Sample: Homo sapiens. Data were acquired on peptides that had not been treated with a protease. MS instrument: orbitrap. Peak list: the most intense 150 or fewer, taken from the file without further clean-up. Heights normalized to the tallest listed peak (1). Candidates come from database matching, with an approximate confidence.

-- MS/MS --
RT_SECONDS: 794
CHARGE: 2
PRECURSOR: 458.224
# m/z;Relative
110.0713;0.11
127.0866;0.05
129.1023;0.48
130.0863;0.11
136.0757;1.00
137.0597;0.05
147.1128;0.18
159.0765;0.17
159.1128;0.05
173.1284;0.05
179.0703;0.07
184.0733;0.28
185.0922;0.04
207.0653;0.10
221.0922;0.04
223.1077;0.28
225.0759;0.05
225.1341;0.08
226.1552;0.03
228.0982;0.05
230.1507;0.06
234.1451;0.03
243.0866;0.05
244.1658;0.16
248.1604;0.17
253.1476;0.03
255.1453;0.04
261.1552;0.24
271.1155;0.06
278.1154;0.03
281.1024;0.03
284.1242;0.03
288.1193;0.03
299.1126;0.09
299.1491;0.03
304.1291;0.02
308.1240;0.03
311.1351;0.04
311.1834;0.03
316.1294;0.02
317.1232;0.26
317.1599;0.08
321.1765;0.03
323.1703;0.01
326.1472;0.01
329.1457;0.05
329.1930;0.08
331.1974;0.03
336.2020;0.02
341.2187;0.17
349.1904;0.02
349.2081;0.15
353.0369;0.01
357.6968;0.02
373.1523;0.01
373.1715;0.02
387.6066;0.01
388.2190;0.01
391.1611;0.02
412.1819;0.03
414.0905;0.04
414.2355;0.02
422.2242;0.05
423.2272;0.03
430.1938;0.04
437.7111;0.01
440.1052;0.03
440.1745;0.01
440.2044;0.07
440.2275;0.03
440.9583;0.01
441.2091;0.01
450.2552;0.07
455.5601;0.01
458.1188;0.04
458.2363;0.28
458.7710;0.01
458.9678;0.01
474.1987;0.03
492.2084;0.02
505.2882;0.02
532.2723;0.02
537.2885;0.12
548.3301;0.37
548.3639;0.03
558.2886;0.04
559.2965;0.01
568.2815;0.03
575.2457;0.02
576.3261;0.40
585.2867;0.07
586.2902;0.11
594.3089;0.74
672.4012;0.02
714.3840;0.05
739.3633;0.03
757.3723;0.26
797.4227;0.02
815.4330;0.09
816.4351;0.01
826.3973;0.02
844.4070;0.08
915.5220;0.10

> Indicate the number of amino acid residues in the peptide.
It has 9 residues.

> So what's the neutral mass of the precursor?
(m/z − 1.00728) × 2 = 914.433 Da.

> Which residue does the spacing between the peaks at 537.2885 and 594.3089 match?
The two peaks differ by 57.0204; this matches glycine (G), residue mass 57.0215.

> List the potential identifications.
ASYGSTTTK
ID confidence: high, 99%

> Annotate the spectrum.
129.10 is y1-18 | 130.09 is y1-17 | 136.08 is immonium Y | 147.11 is y1 | 159.08 is b2 | 230.15 is y2-18 | 248.16 is y2 | 304.13 is b3-18 | 308.12 is internal SYG | 331.20 is y3-18 | 349.21 is y3 | 450.26 is y4 | 537.29 is y5 | 594.31 is y6 | 739.36 is y7-18 | 757.37 is y7 | 826.40 is y8-18 | 844.41 is y8

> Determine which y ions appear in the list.
y1, y2, y3, y4, y5, y6, y7 and y8.

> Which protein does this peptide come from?
Sec1 family domain-containing protein 1 (SCFD1, Q8WVM8), residues 507 to 515.

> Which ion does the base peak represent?
Assignment for m/z 136.0757: immonium Y, i.e. the immonium ion of tyrosine.